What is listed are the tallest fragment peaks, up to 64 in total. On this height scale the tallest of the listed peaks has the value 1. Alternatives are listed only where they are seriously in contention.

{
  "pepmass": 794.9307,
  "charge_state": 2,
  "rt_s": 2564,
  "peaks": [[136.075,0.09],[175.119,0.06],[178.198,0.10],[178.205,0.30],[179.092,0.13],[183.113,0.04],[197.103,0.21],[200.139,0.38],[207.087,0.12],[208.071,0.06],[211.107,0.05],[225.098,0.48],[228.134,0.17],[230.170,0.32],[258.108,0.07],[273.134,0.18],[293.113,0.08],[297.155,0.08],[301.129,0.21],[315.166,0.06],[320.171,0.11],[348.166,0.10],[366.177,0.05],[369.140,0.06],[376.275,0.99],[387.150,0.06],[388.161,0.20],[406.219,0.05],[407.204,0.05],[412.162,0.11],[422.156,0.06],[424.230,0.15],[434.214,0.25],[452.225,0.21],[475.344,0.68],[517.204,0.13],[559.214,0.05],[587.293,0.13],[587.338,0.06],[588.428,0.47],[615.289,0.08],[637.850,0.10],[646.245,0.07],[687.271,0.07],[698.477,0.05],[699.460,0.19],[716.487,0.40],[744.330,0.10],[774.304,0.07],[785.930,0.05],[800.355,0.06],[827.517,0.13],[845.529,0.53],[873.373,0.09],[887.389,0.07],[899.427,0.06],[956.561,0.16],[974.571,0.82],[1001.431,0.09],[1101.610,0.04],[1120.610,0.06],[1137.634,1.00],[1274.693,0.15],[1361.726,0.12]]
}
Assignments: 136.075 immonium Y | 197.103 int SH-CO | 200.139 a2 | 207.087 int SH-H2O | 211.107 b2-NH3 | 225.098 int SH | 228.134 b2 | 230.170 tag ion | 258.108 int EQ | 273.134 int HY-CO | 293.113 int YE | 297.155 b3-H2O | 301.129 int HY | 315.166 b3 | 369.140 int EEQ-H2O | 376.275 y1 | 387.150 int EEQ | 388.161 int SHY | 422.156 int YEE | 424.230 a4 | 434.214 b4-H2O | 452.225 b4 | 475.344 y2 | 517.204 int SHYE | 559.214 int HYEE | 587.293 a5 | 588.428 y3 | 615.289 b5 | 637.850 y8^2+ | 698.477 y4-H2O | 699.460 y4-NH3 | 716.487 y4 | 744.330 b6 | 785.930 prec-H2O^2+ | 827.517 y5-H2O | 845.529 y5 | 873.373 b7 | 956.561 y6-H2O | 974.571 y6 | 1001.431 b8 | 1120.610 y7-NH3 | 1137.634 y7 | 1274.693 y8 | 1361.726 y9
Candidate: NISHYEEQLVK[+229.1629]
Estimated probability: 99%
Mods: a TMT 6/10/11-plex tag on K11
Formula: C68[13C]4H114N17[15N]O22
Matched intensity: 86%
Bonds covered: 9 of 10
Protein's organism: Mus musculus
Stretches of unproven order: N1-I2

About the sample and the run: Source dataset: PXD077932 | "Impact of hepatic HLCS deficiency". The sample is from Mus musculus. Experimental condition: run type: fraction series; material: liver; genotype: Hlcs floxed; time: 24 h fasted; tmt mix: eGFP-injected control and iCre-injected Hlcs liver knockout; fraction: 11. The digestion used trypsin. Fragmentation by HCD; spectra measured on Orbitrap Fusion Lumos.